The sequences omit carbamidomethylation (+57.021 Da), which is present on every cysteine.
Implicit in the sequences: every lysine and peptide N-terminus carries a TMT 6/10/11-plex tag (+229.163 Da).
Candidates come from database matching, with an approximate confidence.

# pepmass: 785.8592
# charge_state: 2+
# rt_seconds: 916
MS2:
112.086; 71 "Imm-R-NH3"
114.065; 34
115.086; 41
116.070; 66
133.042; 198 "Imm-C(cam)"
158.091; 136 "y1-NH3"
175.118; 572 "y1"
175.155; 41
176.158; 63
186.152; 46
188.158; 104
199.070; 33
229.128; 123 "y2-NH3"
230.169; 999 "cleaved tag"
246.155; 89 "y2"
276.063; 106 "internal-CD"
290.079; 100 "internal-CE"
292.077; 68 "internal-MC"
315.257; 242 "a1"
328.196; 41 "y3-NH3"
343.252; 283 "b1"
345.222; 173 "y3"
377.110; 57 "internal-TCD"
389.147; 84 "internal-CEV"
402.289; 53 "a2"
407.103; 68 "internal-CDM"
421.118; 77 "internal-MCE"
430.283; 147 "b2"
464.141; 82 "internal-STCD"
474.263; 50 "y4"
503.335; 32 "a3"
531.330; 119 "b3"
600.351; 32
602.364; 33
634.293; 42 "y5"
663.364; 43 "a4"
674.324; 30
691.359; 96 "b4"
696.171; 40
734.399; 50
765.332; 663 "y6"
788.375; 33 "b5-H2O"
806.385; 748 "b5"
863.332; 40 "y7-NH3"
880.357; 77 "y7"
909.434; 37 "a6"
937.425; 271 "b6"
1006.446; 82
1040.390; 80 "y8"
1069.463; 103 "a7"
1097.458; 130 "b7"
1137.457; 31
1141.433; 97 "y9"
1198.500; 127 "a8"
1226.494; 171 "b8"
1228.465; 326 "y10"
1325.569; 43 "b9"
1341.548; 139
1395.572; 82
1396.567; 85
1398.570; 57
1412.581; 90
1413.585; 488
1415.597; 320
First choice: LSTCDMCEVAR
Confidence: secure, 99%
Alternatives: none close
PTMs: only the fixed ones
Chemical formula: C59[13C]4H108N17[15N]O22S3
Theoretical neutral mass: 1569.7152 Da
Precursor error: -7.2 ppm
Measured neutral mass: 1569.704 Da
Residues whose order the peaks leave open: none

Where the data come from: Proteins were cut into peptides with trypsin. The method of fragmentation was HCD.